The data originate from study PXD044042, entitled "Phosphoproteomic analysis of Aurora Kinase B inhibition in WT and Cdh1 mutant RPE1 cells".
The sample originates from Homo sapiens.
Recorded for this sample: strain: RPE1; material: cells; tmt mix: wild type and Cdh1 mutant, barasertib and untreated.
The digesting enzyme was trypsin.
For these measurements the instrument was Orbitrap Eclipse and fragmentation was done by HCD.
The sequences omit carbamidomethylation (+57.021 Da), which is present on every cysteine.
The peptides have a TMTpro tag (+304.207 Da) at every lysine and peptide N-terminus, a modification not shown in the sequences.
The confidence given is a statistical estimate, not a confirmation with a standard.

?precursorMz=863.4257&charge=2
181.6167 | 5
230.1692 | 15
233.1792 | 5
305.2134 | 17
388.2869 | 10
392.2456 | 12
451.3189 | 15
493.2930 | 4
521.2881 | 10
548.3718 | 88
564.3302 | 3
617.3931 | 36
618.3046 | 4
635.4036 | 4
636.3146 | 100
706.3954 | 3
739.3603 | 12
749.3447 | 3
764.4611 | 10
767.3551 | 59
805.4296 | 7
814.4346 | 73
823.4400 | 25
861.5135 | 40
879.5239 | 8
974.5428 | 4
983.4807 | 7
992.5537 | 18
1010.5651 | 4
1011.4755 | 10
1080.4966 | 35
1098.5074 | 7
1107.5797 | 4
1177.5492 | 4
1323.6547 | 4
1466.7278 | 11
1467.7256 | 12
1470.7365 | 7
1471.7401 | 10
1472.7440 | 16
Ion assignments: 305.2134 [tag ion], 392.2456 [b1], 451.3189 [y1], 493.2930 [a2], 521.2881 [b2], 548.3718 [y2], 617.3931 [y3-H3PO4], 618.3046 [b3-H2O], 636.3146 [b3], 739.3603 [a4], 749.3447 [b4-H2O], 764.4611 [y4-H3PO4], 767.3551 [b4], 814.4346 [precursor-H3PO4^2+], 861.5135 [y5-H3PO4], 983.4807 [a6], 992.5537 [y6-H3PO4], 1011.4755 [b6], 1080.4966 [b7-H3PO4], 1107.5797 [y7-H3PO4], 1177.5492 [b8-H3PO4]
Putative IDs:
* SEDMPFS[+79.9663]PK, high, 99%
Modified residues: phosphorylation on S7; Share of listed intensity explained: 78%; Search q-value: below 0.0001; Protein: TP53-binding protein 1 (TP53BP1, Q12888); Residues: 259-267; Protein's organism: Homo sapiens; Neutral mass: 1724.837 Da